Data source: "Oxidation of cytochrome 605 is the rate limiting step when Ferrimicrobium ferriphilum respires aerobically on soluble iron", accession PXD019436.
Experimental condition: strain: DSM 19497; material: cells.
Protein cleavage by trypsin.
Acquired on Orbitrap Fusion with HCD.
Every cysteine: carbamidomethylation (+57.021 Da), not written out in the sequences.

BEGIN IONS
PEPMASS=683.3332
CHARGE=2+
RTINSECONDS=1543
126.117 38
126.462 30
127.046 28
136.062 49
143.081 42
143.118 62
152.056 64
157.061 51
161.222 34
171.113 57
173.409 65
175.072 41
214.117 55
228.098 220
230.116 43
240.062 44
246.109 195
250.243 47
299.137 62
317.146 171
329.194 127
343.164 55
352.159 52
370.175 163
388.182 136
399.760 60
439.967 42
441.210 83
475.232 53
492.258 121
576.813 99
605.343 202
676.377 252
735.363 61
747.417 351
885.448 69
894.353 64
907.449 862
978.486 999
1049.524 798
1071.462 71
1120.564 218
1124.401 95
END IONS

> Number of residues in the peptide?
It contains 14 residues.

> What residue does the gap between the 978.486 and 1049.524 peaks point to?
The gap is 71.038, which matches alanine (A), residue mass 71.037.

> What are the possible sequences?
- SSAAAACAALYGPR (confident)

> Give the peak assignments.
143.081 internal AA, 157.061 b2-H2O, 175.072 b2, 214.117 internal AAA, 228.098 b3-H2O, 230.116 internal SAA, 246.109 b3, 299.137 b4-H2O, 317.146 b4, 329.194 y3, 370.175 b5-H2O, 388.182 b5, 441.210 b6-H2O, 475.232 y4-NH3, 492.258 y4, 605.343 y5, 676.377 y6, 747.417 y7, 907.449 y8, 978.486 y9, 1049.524 y10, 1120.564 y11

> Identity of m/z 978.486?
m/z 978.486 corresponds to y9, i.e. the last 9 residues (ACAALYGPR), charge 1+.

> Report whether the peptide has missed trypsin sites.
None present.

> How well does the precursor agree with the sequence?
The calculated m/z equals 683.3326; accordingly, the error equals +0.9 ppm.